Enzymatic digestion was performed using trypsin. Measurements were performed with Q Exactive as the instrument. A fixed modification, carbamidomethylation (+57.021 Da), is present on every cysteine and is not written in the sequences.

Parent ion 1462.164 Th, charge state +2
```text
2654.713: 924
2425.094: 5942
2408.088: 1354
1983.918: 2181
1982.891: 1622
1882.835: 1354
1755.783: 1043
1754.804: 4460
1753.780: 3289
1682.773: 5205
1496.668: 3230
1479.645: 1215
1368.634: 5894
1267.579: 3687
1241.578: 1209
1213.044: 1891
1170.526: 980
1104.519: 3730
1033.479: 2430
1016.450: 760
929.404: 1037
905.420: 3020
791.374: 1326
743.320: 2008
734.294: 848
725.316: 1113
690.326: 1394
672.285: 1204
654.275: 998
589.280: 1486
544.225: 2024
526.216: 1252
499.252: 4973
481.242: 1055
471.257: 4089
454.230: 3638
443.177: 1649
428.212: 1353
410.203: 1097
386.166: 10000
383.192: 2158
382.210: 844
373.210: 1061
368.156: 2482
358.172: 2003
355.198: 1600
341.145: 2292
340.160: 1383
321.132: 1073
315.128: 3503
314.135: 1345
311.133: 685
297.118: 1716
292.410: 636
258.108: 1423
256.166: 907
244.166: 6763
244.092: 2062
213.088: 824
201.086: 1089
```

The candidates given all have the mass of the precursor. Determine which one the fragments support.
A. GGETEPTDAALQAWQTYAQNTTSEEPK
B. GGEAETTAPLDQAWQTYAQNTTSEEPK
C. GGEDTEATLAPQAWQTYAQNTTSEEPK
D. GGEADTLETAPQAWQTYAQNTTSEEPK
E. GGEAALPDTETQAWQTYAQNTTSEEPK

Choice E, GGEAALPDTETQAWQTYAQNTTSEEPK. A count of matched b and y ions gives 17 for A, 17 for B, 16 for C, 17 for D and 22 for E.

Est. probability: 0.99
Explained peaks: 201.086 -> EA internal, 213.088 -> PD internal, 244.092 -> b3, 244.166 -> y2, 256.166 -> AAL internal, 258.108 -> GEA internal, 297.118 -> b4-H2O, 314.135 -> PDT internal, 315.128 -> b4, 355.198 -> y3-H2O, 358.172 -> a5, 368.156 -> b5-H2O, 373.210 -> y3, 386.166 -> b5, 443.177 -> PDTE internal, 471.257 -> a6, 481.242 -> b6-H2O, 499.252 -> b6, 544.225 -> PDTET internal, 589.280 -> y5, 672.285 -> PDTETQ internal, 690.326 -> y6, 791.374 -> y7, 905.420 -> y8, 1016.450 -> y9-NH3, 1033.479 -> y9, 1104.519 -> y10, 1170.526 -> b12, 1213.044 -> y21 2+, 1241.578 -> b13, 1267.579 -> y11, 1368.634 -> y12, 1479.645 -> y13-NH3, 1496.668 -> y13, 1682.773 -> y14, 1753.780 -> y15, 1982.891 -> y17, 2408.088 -> y21-NH3, 2425.094 -> y21